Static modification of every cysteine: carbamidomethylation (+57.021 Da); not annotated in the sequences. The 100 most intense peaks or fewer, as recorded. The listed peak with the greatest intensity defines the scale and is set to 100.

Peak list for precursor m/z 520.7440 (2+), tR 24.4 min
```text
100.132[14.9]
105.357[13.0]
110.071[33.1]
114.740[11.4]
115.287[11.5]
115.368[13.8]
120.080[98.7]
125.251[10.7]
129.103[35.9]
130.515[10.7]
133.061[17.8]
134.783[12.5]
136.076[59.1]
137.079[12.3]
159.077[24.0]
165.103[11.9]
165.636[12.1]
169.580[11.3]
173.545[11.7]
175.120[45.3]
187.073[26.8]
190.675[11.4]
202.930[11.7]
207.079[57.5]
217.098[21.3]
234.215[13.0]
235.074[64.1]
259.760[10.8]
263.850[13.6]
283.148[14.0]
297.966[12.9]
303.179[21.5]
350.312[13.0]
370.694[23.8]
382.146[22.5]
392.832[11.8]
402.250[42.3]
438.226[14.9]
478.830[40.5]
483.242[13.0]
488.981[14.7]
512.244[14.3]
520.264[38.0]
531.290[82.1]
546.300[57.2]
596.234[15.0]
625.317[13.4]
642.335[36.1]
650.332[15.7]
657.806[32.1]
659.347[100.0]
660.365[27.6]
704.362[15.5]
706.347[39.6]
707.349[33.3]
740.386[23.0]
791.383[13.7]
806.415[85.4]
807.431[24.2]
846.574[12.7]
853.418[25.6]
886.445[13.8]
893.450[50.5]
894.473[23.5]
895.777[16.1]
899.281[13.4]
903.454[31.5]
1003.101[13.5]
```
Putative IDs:
1. M(ox)SFQEVQR (confidence 0.99)
Modifications: oxidation on M1
Theoretical neutral mass: 1039.4757 Da
Share of listed intensity explained: 38%
Backbone bonds with an ion: 7 of 7
Source protein: 1-phosphatidylinositol 4,5-bisphosphate phosphodiesterase delta-4 (PLCD4, Q9BRC7)
Organism: Homo sapiens
Labelled peaks:
mz,ion
120.080,imm. F
175.120,y_1
207.079,a_2
235.074,b_2
303.179,y_2
382.146,b_3
402.250,y_3
438.226,y_7-H2O²⁺
531.290,y_4
659.347,y_5
806.415,y_6
893.450,y_7

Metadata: The sample material stems from Homo sapiens. Digestion protease: trypsin. For these spectra the fragmentation method was HCD.